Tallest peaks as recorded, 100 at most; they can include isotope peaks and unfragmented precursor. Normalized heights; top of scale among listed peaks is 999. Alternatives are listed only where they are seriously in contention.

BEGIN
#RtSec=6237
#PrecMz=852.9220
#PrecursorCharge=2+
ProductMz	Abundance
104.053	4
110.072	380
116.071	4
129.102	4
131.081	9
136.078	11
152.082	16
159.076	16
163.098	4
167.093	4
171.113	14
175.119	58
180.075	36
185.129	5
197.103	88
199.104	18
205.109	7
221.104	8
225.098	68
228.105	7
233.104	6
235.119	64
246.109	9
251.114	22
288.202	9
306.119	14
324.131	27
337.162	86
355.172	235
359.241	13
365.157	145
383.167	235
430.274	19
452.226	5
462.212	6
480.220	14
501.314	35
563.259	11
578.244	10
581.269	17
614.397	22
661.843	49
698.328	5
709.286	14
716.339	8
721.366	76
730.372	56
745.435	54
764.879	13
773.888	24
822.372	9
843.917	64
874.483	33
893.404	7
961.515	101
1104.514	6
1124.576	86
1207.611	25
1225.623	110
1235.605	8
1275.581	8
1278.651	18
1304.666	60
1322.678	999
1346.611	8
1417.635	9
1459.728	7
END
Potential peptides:
- SASHPTYSEMIAAAIR - 0.99
Calculated mass: 1703.8301 Da; Precursor error: -0.4 ppm; Backbone bonds with an ion: 14 of 15; Neutral mass: 1703.829 Da; Residues whose order the peaks leave open: S1-A2
Fragment ions:
M immonium	104.053
H immonium	110.072
a2	131.081
Y immonium	136.078
b2	159.076
y1	175.119
int(IA)	185.129
int(SH-CO)	197.103
int(SH)	225.098
int(HP)	235.119
b3	246.109
y2	288.202
a4	355.172
y3	359.241
b4-H2O	365.157
b4	383.167
y4	430.274
a5	452.226
b5-H2O	462.212
b5	480.220
y5	501.314
b6-H2O	563.259
int(PTYSE)	578.244
b6	581.269
y6	614.397
y12++	661.843
int(PTYSEM)	709.286
y13-H2O++	721.366
y13++	730.372
y7	745.435
y14-H2O++	764.879
y14++	773.888
parent-H2O++	843.917
y8	874.483
y9	961.515
y10	1124.576
y11-H2O	1207.611
y11	1225.623
y12-H2O	1304.666
y12	1322.678
b13	1346.611
b14	1417.635
y13	1459.728

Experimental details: The sample was taken from Gallus gallus. Sample conditions: strain: specific-pathogen-free White Leghorn; material: spleen; time: 4 days post-infection. Enzymatic digestion was performed using trypsin. Recorded on Q Exactive.